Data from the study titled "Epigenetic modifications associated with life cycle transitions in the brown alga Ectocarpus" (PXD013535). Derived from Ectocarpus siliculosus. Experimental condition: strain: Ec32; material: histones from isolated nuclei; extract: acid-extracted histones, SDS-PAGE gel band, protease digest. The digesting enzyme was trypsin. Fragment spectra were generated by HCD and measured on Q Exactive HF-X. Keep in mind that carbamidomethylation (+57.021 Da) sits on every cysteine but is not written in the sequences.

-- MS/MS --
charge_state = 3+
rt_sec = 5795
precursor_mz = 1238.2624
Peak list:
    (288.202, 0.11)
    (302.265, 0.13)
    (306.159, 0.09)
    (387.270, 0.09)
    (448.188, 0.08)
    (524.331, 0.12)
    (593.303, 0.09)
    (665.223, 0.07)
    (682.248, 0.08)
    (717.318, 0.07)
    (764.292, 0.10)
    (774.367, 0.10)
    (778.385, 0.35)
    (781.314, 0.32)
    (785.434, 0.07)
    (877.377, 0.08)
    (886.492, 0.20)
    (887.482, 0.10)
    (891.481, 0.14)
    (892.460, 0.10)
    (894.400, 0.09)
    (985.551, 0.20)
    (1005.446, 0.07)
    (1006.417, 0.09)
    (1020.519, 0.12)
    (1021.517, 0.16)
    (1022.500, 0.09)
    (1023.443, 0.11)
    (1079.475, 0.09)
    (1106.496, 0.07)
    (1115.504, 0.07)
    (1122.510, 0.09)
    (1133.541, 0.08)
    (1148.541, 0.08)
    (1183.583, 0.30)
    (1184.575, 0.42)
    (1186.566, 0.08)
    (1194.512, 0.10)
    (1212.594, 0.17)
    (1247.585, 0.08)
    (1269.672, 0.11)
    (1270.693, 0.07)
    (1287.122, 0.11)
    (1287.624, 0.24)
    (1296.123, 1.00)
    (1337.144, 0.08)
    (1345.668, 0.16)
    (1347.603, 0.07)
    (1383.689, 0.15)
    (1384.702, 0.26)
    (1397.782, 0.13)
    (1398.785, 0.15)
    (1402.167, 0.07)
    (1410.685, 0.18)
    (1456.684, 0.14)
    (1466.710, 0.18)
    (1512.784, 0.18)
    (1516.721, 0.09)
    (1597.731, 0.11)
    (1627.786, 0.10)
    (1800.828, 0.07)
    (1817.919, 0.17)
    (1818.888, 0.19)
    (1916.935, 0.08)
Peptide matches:
- DAFSM(+15.99)NVLEVPAGTGSGFVW(+3.99)DDQGNIVTNFHVIR: 80%
Explained peaks: 288.202 = y2, 387.270 = y3, 448.188 = int SM(+15.99)NV, 524.331 = y4, 665.223 = b6-NH3, 682.248 = b6, 717.318 = b7-CH4SO, 764.292 = b7-NH3, 781.314 = b7, 785.434 = y6, 877.377 = b8-NH3, 886.492 = y7, 894.400 = b8, 985.551 = y8, 1005.446 = b9-H2O, 1006.417 = b9-NH3, 1023.443 = b9, 1122.510 = b10, 1183.583 = y21++, 1247.585 = y23++, 1287.122 = y24-H2O++, 1287.624 = y24-NH3++, 1296.123 = y24++, 1337.144 = y25-NH3++, 1345.668 = y25++, 1347.603 = b13, 1397.782 = y12, 1398.785 = y12 13C, 1466.710 = y27++, 1512.784 = y13, 1627.786 = y14, 1817.919 = y15, 1916.935 = y16